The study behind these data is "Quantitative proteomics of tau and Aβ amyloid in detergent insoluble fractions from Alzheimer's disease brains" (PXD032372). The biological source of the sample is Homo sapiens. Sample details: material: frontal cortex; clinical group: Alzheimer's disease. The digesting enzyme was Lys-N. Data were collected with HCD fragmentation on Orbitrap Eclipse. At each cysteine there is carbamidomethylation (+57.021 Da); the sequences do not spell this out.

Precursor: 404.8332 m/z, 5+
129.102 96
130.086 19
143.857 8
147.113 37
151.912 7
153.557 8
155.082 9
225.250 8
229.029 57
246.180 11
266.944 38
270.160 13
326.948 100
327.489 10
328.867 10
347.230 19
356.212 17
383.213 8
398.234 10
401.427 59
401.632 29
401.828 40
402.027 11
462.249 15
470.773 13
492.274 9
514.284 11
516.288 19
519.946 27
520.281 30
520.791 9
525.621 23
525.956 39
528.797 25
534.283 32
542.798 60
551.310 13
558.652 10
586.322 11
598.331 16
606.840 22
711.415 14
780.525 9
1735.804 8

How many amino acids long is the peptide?
19 residues long.

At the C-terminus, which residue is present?
Lysine, i.e. K.

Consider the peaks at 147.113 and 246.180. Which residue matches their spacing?
Difference 99.067, in line with valine (V) (residue mass 99.068).

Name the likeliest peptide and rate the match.
KRAVAREESGKPGAHVTVK
Probability: 0.99

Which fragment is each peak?
129.10 y1-18
130.09 y1-17
147.11 y1
246.18 y2
270.16 y8(3+)
347.23 y3
356.21 y7(2+)
401.43 p-17(5+)
401.63 p-17(5+) isotope
462.25 b8-17(2+)
470.77 b8(2+)
514.28 b9(2+)
525.62 b15(3+)
525.96 b15(3+) isotope
534.28 b10-17(2+)
542.80 b10(2+)
558.65 b16(3+)
598.33 b11-17(2+)
606.84 b11(2+)
711.42 y7